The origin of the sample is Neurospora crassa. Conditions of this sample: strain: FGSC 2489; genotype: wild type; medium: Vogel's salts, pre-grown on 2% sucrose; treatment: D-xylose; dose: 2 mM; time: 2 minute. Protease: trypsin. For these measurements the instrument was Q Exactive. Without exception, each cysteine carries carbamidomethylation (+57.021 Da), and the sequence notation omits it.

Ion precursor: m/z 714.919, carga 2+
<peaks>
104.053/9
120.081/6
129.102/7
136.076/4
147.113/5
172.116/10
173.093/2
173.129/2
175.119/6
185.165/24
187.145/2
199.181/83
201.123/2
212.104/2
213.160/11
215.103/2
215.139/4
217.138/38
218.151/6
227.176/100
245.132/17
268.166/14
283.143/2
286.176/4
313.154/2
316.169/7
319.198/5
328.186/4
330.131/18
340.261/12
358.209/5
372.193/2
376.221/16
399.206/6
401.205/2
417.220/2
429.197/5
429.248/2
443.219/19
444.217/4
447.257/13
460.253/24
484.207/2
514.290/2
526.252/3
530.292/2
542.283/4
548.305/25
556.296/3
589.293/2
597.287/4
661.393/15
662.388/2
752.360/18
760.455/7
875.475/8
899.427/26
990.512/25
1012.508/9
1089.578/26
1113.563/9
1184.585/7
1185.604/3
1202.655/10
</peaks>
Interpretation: ILIVDDVITAGTAK
Est. probability: 99%
Next best: nothing close
Mods: none; Molecular formula: C64H113N15O21; Calculated monoisotopic mass: 1427.8235 Da; Explained intensity: 64%; Bond coverage: 12 of 13; Species: Neurospora crassa; Observed mass: 1427.823 Da; Residues the ladder does not order: none
Matched peaks:
ion	m/z
b2	227.176
a2	199.181
y11	1089.578
y10	990.512
y6	548.305
int IV-CO	185.165
int VDD	330.131
y4	376.221
y7	661.393
int ITA-H2O	268.166
y5	447.257
b3	340.261
int IV	213.160
y12	1202.655
y9	875.475
y1-H2O	129.102
y8	760.455
y2	218.151
y1	147.113
int VDDV	429.197
y4-H2O	358.209
y3	319.198
int IVD	328.186
int IT	215.139
int ITA	286.176
y6-H2O	530.292
int IT-CO	187.145
y2-NH3	201.123
y5-H2O	429.248
int TA	173.093
int VD	215.103